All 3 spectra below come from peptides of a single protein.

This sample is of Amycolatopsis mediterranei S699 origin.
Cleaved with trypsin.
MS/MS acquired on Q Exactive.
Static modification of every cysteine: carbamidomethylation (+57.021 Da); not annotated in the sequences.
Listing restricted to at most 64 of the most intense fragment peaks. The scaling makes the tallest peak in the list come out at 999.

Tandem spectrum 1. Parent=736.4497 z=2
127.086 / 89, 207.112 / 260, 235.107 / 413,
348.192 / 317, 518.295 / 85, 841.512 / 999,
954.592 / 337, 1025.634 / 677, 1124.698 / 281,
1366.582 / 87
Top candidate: SFLVALPLITELR, probability 99%
Peak assignments: a2 (207.112); b2 (235.107); b3 (348.192); b5 (518.295); b8 (841.512); b9 (954.592); y9 (1025.634); y10 (1124.698)

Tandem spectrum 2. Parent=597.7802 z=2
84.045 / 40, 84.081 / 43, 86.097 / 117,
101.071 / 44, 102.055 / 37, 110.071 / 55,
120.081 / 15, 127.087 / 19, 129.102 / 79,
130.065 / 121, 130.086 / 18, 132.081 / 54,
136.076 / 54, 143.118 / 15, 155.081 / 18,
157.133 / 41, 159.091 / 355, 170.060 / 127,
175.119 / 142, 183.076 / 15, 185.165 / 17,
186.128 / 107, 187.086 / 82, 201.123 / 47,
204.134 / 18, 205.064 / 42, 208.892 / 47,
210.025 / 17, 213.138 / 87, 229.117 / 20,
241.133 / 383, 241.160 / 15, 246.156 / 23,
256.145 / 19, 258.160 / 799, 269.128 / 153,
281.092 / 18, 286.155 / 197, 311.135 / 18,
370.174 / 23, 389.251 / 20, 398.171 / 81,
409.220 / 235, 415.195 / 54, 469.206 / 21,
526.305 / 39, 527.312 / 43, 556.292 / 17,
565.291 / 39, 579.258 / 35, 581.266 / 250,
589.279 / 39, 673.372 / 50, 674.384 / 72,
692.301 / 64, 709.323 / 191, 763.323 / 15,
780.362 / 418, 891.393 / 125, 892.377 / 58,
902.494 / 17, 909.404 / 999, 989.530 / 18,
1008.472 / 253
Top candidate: WVEAQGDYAR, probability 99%
Peak assignments: imm E-H2O (84.045); imm Q (101.071); imm E (102.055); imm Y (136.076); imm W (159.091); y1 (175.119); internal-VE-CO (201.123); internal-VE (229.117); y2 (246.156); a2 (258.160); b2 (286.155); y3 (409.220); b3 (415.195); y5 (581.266); y6-NH3 (692.301); y6 (709.323); y7 (780.362); y8-H2O (891.393); y8-NH3 (892.377); y8 (909.404); y9 (1008.472)

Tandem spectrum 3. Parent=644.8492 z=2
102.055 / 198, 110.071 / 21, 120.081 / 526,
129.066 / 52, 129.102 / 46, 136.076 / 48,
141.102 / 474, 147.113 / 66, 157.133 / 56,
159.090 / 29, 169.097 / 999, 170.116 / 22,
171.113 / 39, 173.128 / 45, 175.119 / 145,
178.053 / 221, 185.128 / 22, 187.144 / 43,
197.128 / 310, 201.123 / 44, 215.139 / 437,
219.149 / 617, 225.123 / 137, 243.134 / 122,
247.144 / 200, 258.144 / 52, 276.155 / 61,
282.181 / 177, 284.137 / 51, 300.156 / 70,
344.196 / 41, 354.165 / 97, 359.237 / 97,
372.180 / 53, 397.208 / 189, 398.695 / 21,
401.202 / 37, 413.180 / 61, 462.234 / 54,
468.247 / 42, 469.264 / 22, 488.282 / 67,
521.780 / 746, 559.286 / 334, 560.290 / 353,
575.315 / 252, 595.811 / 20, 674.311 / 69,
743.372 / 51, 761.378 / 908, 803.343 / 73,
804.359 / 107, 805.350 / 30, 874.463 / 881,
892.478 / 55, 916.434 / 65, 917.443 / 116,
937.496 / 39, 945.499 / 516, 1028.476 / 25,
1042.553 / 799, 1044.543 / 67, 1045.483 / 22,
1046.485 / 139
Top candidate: VFPAIDASEALR, probability 99%
Peak assignments: imm E (102.055); imm F (120.081); internal-PA-CO (141.102); internal-AI-CO (157.133); internal-PA (169.097); y1 (175.119); internal-AI (185.128); a2 (219.149); b2 (247.144); internal-PAI (282.181); internal-AID (300.156); b3 (344.196); y3 (359.237); internal-PAID (397.208); internal-SEAL (401.202); internal-PAIDA (468.247); y4 (488.282); y10(2+) (521.780); y5 (575.315); y7-H2O (743.372); y7 (761.378); y8 (874.463); y9 (945.499); y10 (1042.553)
Likely co-fragmented peptide: EIELEDPWEK, charge 2, m/z 644.31; its peaks: y1 (147.113); b2 (243.134); y2 (276.155); y3 (462.234); y4 (559.286); y5 (674.311); y7 (916.434); y8 (1045.483)

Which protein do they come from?
Two-component system response regulator (RAM_00680, A0A9R0NQA8).

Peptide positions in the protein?
VFPAIDASEALR (28-39), WVEAQGDYAR (172-181), SFLVALPLITELR (213-225).

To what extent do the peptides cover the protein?
The covered part amounts to 35 of 263 residues (13%).